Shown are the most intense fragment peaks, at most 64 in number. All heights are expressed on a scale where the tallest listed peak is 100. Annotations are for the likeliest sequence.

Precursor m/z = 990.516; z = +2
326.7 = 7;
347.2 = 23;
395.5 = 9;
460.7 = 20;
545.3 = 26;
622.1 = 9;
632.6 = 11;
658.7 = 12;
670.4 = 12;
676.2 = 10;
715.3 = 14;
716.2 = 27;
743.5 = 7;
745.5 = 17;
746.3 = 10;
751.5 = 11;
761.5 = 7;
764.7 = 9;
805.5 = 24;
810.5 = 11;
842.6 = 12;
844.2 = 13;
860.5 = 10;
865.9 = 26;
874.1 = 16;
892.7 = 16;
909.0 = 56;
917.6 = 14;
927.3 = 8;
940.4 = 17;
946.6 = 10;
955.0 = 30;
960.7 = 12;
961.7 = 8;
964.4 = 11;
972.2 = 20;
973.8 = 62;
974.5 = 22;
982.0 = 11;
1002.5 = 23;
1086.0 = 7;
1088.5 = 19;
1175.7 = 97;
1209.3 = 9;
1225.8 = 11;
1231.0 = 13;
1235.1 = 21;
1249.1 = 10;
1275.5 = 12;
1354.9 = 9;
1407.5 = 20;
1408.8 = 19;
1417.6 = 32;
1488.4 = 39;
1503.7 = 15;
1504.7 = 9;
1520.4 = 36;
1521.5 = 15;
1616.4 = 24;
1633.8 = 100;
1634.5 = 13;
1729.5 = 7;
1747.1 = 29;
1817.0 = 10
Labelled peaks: 347.2 y3, 716.2 y7, 917.6 y9, 1503.7 y14, 1817.0 y17, 909.0 y17^2, 1633.8 b15, 1747.1 b16, 874.1 b16^2, 743.5 y14-18^2, 1504.7 y14 isotope
Plausible peptides:
1) YSIP[Oxidation]EELAK[Oxidation]NSVVGNLAK[Oxidation] | 55%
2) other | 45%
Measured neutral mass: 1979.017 Da

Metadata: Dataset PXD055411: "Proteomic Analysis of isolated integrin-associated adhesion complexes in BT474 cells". The sample material stems from Homo sapiens. Recorded for this sample: strain: BT474; material: isolated integrin-associated adhesion complexes. Analysis was carried out on LTQ FT. Fragments were measured at unit resolution, so match them within 0.5 m/z.